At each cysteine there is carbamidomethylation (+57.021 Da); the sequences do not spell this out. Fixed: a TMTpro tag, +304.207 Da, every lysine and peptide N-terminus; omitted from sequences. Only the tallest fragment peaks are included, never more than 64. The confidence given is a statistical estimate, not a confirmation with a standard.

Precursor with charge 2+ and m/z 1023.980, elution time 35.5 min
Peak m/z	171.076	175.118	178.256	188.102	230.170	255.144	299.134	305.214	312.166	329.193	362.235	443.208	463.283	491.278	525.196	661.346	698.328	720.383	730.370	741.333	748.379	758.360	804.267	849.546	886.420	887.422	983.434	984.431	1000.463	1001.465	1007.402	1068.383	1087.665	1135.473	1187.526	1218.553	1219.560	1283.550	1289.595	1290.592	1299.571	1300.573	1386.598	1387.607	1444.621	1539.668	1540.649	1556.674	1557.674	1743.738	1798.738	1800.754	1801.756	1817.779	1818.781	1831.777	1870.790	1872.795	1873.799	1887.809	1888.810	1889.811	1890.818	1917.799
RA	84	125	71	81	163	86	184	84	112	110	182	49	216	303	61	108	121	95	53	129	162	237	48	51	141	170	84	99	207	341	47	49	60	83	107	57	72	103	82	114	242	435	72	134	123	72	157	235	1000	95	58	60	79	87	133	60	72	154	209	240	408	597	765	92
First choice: GEP(ox)GSP(ox)GENGAP(ox)GQMGPR [likely]
Precursor neutral mass: 2045.945 Da
Ions assigned:
* 175.118 = y1
* 255.144 = y2-NH3
* 299.134 = internal P(ox)GQ
* 305.214 = tag ion
* 312.166 = y3-NH3
* 329.193 = y3
* 362.235 = b1
* 443.208 = y4-NH3
* 463.283 = a2
* 491.278 = b2
* 661.346 = b4
* 720.383 = a5
* 730.370 = b5-H2O
* 741.333 = y7-NH3
* 748.379 = b5
* 758.360 = y7
* 886.420 = y9
* 983.434 = y10-NH3
* 984.431 = y10-NH3+i
* 1000.463 = y10
* 1218.553 = b10
* 1219.560 = b10+i
* 1289.595 = b11
* 1290.592 = b11+i
* 1299.571 = y13
* 1386.598 = y14
* 1556.674 = y16

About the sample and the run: The biological material was derived from Homo sapiens. The digest was prepared with trypsin.